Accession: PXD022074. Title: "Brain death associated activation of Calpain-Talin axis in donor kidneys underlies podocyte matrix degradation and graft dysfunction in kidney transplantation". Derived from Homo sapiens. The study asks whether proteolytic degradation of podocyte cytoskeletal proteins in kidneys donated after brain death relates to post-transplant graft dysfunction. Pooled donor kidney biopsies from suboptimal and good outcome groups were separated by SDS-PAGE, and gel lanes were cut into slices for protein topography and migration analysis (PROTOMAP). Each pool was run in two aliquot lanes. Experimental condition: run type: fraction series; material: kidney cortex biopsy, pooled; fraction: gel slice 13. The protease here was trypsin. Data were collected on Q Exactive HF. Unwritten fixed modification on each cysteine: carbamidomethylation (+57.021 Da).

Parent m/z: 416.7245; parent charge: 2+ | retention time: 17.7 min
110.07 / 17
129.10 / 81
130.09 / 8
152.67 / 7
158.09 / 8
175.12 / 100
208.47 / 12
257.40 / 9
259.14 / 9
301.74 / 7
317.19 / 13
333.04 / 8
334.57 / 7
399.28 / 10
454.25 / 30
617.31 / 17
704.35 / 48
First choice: KSYHAAR (99%)
Modifications: none | Formula: C36H57N13O10 | Explained intensity: 60% | Backbone bonds with an ion: 5 of 6 | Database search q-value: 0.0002 | Observed mass: 831.434 Da | Order taken from the database: none
Peak annotations: H immonium = 110.07; y1-NH3 = 158.09; y1 = 175.12; y3 = 317.19; y4 = 454.25; y5 = 617.31; y6 = 704.35